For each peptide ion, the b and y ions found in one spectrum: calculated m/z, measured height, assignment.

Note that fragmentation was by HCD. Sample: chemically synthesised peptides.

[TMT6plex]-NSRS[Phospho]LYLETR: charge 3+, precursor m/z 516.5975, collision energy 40
276.167 <1.00> y2,
175.119 <0.44> y1,
294.177 <0.37> b3++,
518.293 <0.34> y4,
681.357 <0.24> y5,
405.209 <0.16> y3,
431.245 <0.13> b2,
344.213 <0.12> b1,
794.441 <0.12> y6,
377.676 <0.10> b4++,
515.750 <0.08> b6++,
572.292 <0.03> b7++,
587.346 <0.03> b3,
636.813 <0.02> b8++

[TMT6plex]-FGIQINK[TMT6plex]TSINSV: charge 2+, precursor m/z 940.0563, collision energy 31
724.437 <1.00> b9++,
838.001 <0.89> b11++,
780.979 <0.85> b10++,
881.517 <0.75> b12++,
547.344 <0.37> b3,
630.397 <0.36> b7++,
680.921 <0.35> b8++,
377.239 <0.34> b1,
675.403 <0.32> b4,
1091.626 <0.26> y8,
434.260 <0.22> b2,
1332.768 <0.22> y10,
788.487 <0.17> b5,
1204.710 <0.17> y9,
1502.874 <0.16> y12,
902.530 <0.09> b6,
977.583 <0.09> y7,
319.161 <0.04> y3

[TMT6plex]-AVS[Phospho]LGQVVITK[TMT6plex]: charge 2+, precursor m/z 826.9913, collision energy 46
301.207 <1.00> b1,
400.276 <0.32> b2,
376.276 <0.28> y1,
477.323 <0.27> y2,
487.316 <0.16> y7++,
590.407 <0.12> y3,
689.476 <0.06> y4,
788.544 <0.02> y5

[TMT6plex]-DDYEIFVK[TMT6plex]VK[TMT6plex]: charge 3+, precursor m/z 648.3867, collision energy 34
376.276 <1.00> y1,
460.224 <1.00> b2,
742.468 <0.72> y8++,
539.873 <0.64> y5++,
734.908 <0.59> b8++,
596.415 <0.55> y6++,
752.330 <0.51> b4,
345.197 <0.48> b1,
475.344 <0.47> y2,
799.982 <0.38> y9++,
865.414 <0.35> b5,
784.442 <0.33> b9++,
832.602 <0.29> y3,
416.805 <0.26> y3++,
466.339 <0.22> y4++,
1012.482 <0.18> b6,
660.936 <0.16> y7++,
1078.739 <0.16> y5,
623.287 <0.12> b3,
931.670 <0.12> y4

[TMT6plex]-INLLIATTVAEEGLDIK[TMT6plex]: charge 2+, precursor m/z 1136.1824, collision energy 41
457.297 <1.00> b2,
570.381 <0.92> b3,
683.465 <0.84> b4,
489.360 <0.58> y2,
343.254 <0.42> b1,
376.276 <0.41> y1,
796.549 <0.34> b5,
867.586 <0.17> b6,
604.387 <0.14> y3,
774.492 <0.13> y5,
903.535 <0.07> y6,
968.634 <0.06> b7,
1103.615 <0.06> y8,
1032.578 <0.05> y7,
717.471 <0.04> y4,
1475.815 <0.03> y12,
1202.683 <0.02> y9,
1303.731 <0.02> y10,
1404.778 <0.02> y11,
1069.682 <0.01> b8,
1239.787 <0.01> b10,
1368.830 <0.01> b11

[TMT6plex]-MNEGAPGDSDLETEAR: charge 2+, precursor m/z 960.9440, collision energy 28
732.355 <1.00> b5,
920.432 <0.79> y8,
718.373 <0.71> y6,
1001.456 <0.66> b8,
1189.533 <0.56> y11,
246.156 <0.48> y2,
1203.515 <0.38> b10,
604.296 <0.35> b3,
476.246 <0.29> y4,
1317.592 <0.29> y13,
361.211 <0.24> b1,
661.318 <0.20> b4,
175.119 <0.19> y1,
475.254 <0.15> b2,
1446.634 <0.11> y14,
1445.642 <0.10> b12,
605.289 <0.09> y5,
1560.677 <0.09> y15,
1316.599 <0.06> b11,
1675.732 <0.06> b14,
1260.570 <0.05> y12,
1092.480 <0.04> y10,
1746.769 <0.03> b15,
375.199 <0.02> y3,
886.429 <0.02> b7,
1035.459 <0.02> y9

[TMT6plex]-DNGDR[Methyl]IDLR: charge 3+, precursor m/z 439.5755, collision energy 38
288.203 <1.00> y2,
515.262 <0.68> b7++,
175.119 <0.21> y1,
631.289 <0.14> b4,
345.197 <0.12> b1,
401.206 <0.09> b5++,
343.719 <0.08> y5++,
403.230 <0.08> y3,
486.765 <0.08> y8++,
516.262 <0.08> b3,
459.240 <0.04> b2,
457.748 <0.02> b6++,
571.804 <0.02> b8++,
429.743 <0.01> y7++,
801.405 <0.01> b5

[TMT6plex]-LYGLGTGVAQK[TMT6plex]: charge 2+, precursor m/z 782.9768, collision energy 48
343.254 <1.00> b1,
563.339 <0.46> b3,
376.276 <0.37> y1,
506.318 <0.32> b2,
575.371 <0.21> y3,
504.334 <0.17> y2,
891.514 <0.12> b7,
676.423 <0.11> b4,
733.445 <0.11> b5,
834.492 <0.06> b6,
731.461 <0.05> y5,
990.582 <0.04> b8,
832.509 <0.03> y6,
889.530 <0.03> y7,
674.440 <0.02> y4

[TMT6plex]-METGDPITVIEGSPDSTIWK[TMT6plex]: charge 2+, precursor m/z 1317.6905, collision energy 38
763.349 <1.00> b5,
562.355 <0.30> y2,
376.276 <0.23> y1,
490.253 <0.16> b2,
1075.599 <0.15> y7,
863.519 <0.14> y5,
361.211 <0.12> b1,
973.486 <0.10> b7,
675.439 <0.08> y3,
591.301 <0.07> b3,
1219.652 <0.07> y9,
648.322 <0.06> b4,
1074.534 <0.06> b8,
1173.602 <0.06> b9,
860.402 <0.05> b6,
1348.695 <0.05> y10,
776.487 <0.04> y4,
1461.779 <0.04> y11,
1162.631 <0.03> y8,
1415.729 <0.03> b11,
1472.750 <0.01> b12

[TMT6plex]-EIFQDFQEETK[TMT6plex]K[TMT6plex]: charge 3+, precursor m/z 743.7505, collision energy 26
684.400 <1.00> y7++,
862.451 <0.53> b5,
936.019 <0.33> y11++,
879.477 <0.28> y10++,
482.316 <0.26> y4++,
417.794 <0.22> y3++,
359.213 <0.20> b1,
376.276 <0.16> y1,
472.297 <0.15> b2,
927.488 <0.13> b11++,
741.914 <0.12> y8++,
619.365 <0.09> b3,
805.943 <0.09> y9++,
546.837 <0.08> y5++,
610.866 <0.06> y6++,
747.424 <0.06> b4,
834.581 <0.06> y3,
1266.620 <0.06> b8,
1395.663 <0.06> b9,
1009.519 <0.05> b6,
1092.667 <0.05> y5,
733.534 <0.04> y2,
963.624 <0.04> y4,
1137.578 <0.03> b7,
367.270 <0.02> y2++

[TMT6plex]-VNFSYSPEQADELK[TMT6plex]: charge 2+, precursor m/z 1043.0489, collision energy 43
443.282 <1.00> b2,
329.239 <0.84> b1,
376.276 <0.76> y1,
677.382 <0.60> b4,
590.350 <0.49> b3,
489.360 <0.36> y2,
618.402 <0.35> y3,
840.445 <0.26> b5,
927.477 <0.22> b6,
804.466 <0.13> y5,
733.429 <0.12> y4,
1158.620 <0.07> y8,
932.525 <0.05> y6,
1245.652 <0.04> y9,
1153.573 <0.03> b8

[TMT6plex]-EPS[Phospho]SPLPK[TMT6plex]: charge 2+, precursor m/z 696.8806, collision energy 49
473.328 <1.00> y2,
359.213 <0.53> b1,
376.276 <0.24> y1,
456.266 <0.05> b2,
683.465 <0.05> y4,
586.413 <0.03> y3

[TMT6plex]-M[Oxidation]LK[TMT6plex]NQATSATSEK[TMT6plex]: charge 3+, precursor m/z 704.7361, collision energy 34
693.398 <1.00> y4,
592.350 <0.69> y3,
851.467 <0.64> y6,
376.276 <0.60> y1,
580.847 <0.55> b6++,
631.371 <0.52> b7++,
545.328 <0.48> b5++,
952.515 <0.48> y7,
764.435 <0.39> y5,
674.887 <0.36> b8++,
710.405 <0.32> b9++,
868.501 <0.25> y12++,
811.959 <0.23> y11++,
1023.552 <0.23> y8,
760.929 <0.19> b10++,
424.277 <0.17> b3++,
377.206 <0.15> b1,
804.445 <0.07> b11++,
347.203 <0.05> y4++,
490.290 <0.05> b2

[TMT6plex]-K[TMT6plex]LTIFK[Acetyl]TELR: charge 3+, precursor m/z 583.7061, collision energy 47
288.203 <1.00> y2,
175.119 <0.88> y1,
401.284 <0.85> b3++,
457.826 <0.40> b4++,
294.218 <0.39> b1++,
531.360 <0.31> b5++,
350.760 <0.25> b2++,
835.467 <0.24> y6,
1049.599 <0.19> y8,
1162.683 <0.18> y9,
587.428 <0.17> b1,
616.413 <0.17> b6++,
688.399 <0.16> y5,
518.293 <0.15> y4,
801.560 <0.13> b3,
914.644 <0.12> b4,
948.551 <0.11> y7,
417.246 <0.08> y3,
700.512 <0.06> b2,
1061.712 <0.04> b5